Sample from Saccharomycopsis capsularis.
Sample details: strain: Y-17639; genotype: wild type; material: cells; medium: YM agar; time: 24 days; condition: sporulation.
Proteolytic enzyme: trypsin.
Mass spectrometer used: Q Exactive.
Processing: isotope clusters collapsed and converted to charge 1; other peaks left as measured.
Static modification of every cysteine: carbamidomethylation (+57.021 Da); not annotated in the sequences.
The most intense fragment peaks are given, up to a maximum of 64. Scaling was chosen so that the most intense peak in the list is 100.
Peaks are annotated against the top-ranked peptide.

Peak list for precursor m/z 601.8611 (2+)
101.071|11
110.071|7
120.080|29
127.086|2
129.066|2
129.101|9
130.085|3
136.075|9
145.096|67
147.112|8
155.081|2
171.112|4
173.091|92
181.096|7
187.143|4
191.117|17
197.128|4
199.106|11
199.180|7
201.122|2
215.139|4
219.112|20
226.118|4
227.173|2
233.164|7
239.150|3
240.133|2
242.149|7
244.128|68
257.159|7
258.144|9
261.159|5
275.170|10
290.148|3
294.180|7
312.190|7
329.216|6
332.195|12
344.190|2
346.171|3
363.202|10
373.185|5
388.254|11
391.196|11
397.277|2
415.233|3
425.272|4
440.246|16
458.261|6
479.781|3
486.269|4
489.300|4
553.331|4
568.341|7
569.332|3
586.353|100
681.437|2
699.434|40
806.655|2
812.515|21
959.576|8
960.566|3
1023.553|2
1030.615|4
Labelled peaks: y_1 +K 147.112, y_2 +Q 275.170, y_3 +L 388.254, y_4 +T 489.300, y_5 +P 586.353, y_6 +I 699.434, y_7 +I 812.515, y_9 +AF 1030.615, b_2 +TA 173.091, b_3 +A 244.128, b_4 +F 391.196, y_1-H2O 129.101, y_1-NH3 130.085, y_2-H2O 257.159, y_2-NH3 258.144, y_5-H2O 568.341, y_5-NH3 569.332, b_2-H2O 155.081, b_3-H2O 226.118, b_4-H2O 373.185, b_5-H2O 486.269, a_2 145.096, a_4 363.202, PT-CO internal 171.112, PT-H2O internal 181.096, TL-CO internal 187.143, AF-CO internal 191.117, TL-H2O internal 197.128, PT internal 199.106, II-CO internal 199.180, TL internal 215.139, AF internal 219.112, II internal 227.173, FI-CO internal 233.164, LQ internal 242.149, FI internal 261.159, AAF internal 290.148, IPT-H2O internal 294.180, IPT internal 312.190, AFI internal 332.195, IIPT internal 425.272, PTLQ internal 440.246, imm. Q 101.071, imm. F 120.080
Putative peptide: TAAFIIPTLQK
P(correct): 99%
Modified residues: none
Chemical formula: C57H95N13O15
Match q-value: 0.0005
Protein: ATP-dependent RNA helicase DHH1 (DASC09_008860, A0AAV5QFQ7)
Precursor neutral mass: 1201.708 Da
Order taken from the database: T1-A2